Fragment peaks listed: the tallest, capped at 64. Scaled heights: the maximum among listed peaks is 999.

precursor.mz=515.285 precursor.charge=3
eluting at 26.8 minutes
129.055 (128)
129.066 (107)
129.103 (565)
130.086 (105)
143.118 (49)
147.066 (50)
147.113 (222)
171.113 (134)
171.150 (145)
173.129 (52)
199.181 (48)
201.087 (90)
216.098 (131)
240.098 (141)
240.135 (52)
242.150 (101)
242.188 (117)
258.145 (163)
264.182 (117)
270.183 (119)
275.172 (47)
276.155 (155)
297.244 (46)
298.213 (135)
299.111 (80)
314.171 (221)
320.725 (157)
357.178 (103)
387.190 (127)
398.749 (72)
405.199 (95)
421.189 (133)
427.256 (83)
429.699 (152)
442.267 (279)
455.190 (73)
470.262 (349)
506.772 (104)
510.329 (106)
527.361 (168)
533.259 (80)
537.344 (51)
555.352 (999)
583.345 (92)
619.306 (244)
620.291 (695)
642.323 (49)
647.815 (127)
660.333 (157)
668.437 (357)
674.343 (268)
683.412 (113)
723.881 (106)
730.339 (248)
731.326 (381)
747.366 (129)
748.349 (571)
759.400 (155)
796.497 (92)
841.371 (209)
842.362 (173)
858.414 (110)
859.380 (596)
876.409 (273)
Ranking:
1. IKEALIQQSQEQ(deam)K - 98%
Chemical formula: C66H114N18O24; Theoretical neutral mass: 1542.8253 Da; Matched intensity: 63%; Backbone bonds with an ion: 10 of 12; Protein: Coiled-coil domain-containing protein 91 (CCDC91, Q7Z6B0); Protein positions: 273-285
Fragment matches: 147.113 = y(1), 276.155 = y(2), 405.199 = y(3), 533.259 = y(4), 620.291 = y(5), 748.349 = y(6), 876.409 = y(7), 242.188 = b(2), 442.267 = b(4), 555.352 = b(5), 668.437 = b(6), 796.497 = b(7), 398.749 = b(7)(2+), 129.103 = y(1)-H2O, 130.086 = y(1)-NH3, 258.145 = y(2)-H2O, 387.190 = y(3)-H2O, 730.339 = y(6)-H2O, 731.326 = y(6)-NH3, 859.380 = y(7)-NH3, 429.699 = y(7)-H2O(2+), 537.344 = b(5)-H2O, 527.361 = a(5), 201.087 = EA internal, 216.098 = QS internal, 242.150 = IQ internal, 298.213 = ALI internal, 314.171 = EAL internal, 427.256 = EALI internal

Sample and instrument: Organism: Homo sapiens. Digestion of the proteins employed trypsin. Frag. method: HCD.